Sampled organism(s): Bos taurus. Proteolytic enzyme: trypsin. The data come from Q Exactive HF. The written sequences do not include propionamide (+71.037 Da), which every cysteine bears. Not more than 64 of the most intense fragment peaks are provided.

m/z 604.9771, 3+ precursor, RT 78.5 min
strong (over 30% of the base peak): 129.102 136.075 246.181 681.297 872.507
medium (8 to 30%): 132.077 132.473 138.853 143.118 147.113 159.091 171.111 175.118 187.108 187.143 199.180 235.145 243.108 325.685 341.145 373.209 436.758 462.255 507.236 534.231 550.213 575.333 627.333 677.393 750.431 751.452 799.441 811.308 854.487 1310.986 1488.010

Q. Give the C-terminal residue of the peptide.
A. K, that is, lysine.

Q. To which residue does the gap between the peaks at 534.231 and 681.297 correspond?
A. The gap equals 147.066 and corresponds to phenylalanine (F), which has a residue mass of 147.068.

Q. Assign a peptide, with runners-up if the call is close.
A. NQAGYFM(+15.99)LPTVITDVK (confidence 99%)

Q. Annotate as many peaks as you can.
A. y8+ 872.507 | Imm-Y 136.075 | b6+ 681.297 | y1-H2O+ 129.102 | y2+ 246.181 | b2+ 243.108 | PTVITD internal 627.333 | y5+ 575.333 | y1+ 147.113 | y4+ 462.255 | b7-NH3+ 811.308 | b5+ 534.231 | y8++ 436.758

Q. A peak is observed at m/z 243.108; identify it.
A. mz=243.108; ion=b2+; description=the first 2 residues (NQ), charge 1+

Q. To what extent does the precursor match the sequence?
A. Calculated m/z 604.9782 implies an error of -1.8 ppm.